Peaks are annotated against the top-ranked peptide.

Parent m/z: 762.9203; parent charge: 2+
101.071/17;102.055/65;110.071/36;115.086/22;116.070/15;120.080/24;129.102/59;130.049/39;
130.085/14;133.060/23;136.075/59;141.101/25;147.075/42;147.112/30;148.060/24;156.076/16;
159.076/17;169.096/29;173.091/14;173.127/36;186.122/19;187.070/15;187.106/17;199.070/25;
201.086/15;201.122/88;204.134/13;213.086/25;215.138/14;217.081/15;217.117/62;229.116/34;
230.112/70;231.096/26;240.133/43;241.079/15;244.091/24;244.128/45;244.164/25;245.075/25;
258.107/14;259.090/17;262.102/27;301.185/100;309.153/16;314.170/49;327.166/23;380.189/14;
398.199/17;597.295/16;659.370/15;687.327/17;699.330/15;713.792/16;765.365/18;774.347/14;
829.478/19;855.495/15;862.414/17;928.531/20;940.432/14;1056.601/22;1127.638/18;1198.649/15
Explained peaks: y1 (147.112) | y2 (204.134) | y3 (301.185) | y7 (659.370) | y9 (829.478) | y10 (928.531) | y12 (1056.601) | y13 (1127.638) | b2 (169.096) | b3 (240.133) | b4 (327.166) | b5 (398.199) | b8 (597.295) | y1-H2O (129.102) | y1-NH3 (130.085) | y2-H2O (186.122) | y2-NH3 (187.106) | b4-H2O (309.153) | b5-H2O (380.189) | a2 (141.101) | AAS internal (230.112)
Peptide candidates:
1. PAASAAGAVAVTASVPGK [99%]
Mods: none | Chemical formula: C66H113N19O22 | Precursor error: -3.1 ppm | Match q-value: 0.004 | Protein match: Biotin/lipoyl-binding carrier protein (GXM18_01755, A0ABX6J2L0) | Taxon: Blautia producta | Neutral mass: 1523.826 Da | Stretches of unproven order: P1-A2, G7-A8, A10-V11, T12-V15

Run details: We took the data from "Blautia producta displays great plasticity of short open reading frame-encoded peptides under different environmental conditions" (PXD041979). The sample was sourced from Blautia producta ATCC 27340 = DSM 2950. Cells were lysed by freeze-thaw in guanidine buffer. Large proteins were depleted by ACN precipitation with NaCl/TFA (acidic) or TEAB (basic). Samples were trypsin-digested for bottom-up C18 nanoLC-MS/MS (Q Exactive Plus, DDA HCD) or run intact by top-down C4 LC-FAIMS-MS/MS (Orbitrap Fusion Lumos). Sample details: strain: DSM 2950; genome: CP039126; material: cells; time: exponential phase; medium: YCFA; extract: low-molecular-weight fraction, basic depletion (ACN/TEAB). Digestion protease: trypsin. The fragmentation method was HCD.